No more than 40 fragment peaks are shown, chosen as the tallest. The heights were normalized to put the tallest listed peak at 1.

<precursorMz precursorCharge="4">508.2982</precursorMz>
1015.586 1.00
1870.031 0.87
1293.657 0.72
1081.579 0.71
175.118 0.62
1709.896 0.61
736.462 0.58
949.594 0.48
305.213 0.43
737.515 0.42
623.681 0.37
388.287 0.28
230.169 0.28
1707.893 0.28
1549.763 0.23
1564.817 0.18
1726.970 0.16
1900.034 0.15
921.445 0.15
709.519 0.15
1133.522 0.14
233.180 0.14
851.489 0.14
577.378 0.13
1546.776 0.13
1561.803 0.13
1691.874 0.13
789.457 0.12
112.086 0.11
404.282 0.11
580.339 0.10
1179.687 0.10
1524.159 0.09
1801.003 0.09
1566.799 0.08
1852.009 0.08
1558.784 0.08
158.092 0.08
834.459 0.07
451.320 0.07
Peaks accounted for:
mz,ion
175.118,y1 +R
736.462,y3 +K(+304.21)E
851.489,y4 +D
1081.579,y6 +TE
1293.657,y8 +PD
737.515,b1 +(+304.21)-K(+304.21)
949.594,b3 +PD
1179.687,b5 +TE
158.092,y1-NH3
834.459,y4-NH3
709.519,a1
1015.586,p^2
112.086,imm R-NH3
305.213,tag ion
Candidate sequences:
  (+304.21)-K(+304.21)PDTEDK(+304.21)ER: 99%
Formula: C69[13C]21H151N17[15N]6O28
Error: +0.6 ppm
Share of listed intensity explained: 52%
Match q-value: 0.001

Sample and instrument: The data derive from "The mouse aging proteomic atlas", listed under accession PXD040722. The sample was sourced from Mus musculus. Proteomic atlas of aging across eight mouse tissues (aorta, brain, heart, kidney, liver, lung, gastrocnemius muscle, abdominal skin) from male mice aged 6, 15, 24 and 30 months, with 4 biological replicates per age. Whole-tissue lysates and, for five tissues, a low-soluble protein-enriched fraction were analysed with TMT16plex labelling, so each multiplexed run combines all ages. Tissue pulverised in liquid nitrogen; whole-tissue lysate in Laemmli buffer or low-soluble fraction after SDS/water washes; S-Trap trypsin digestion, TMT16plex labelling, high-pH RP fractionation; nano-LC C18 on Orbitrap Fusion Lumos, positive DDA. The sample: strain: C57BL/6J; genotype: wild type; mixed in run: ages 6, 15, 24 and 30 months. Proteins were cut into peptides with trypsin. Instrument used: Orbitrap Fusion Lumos.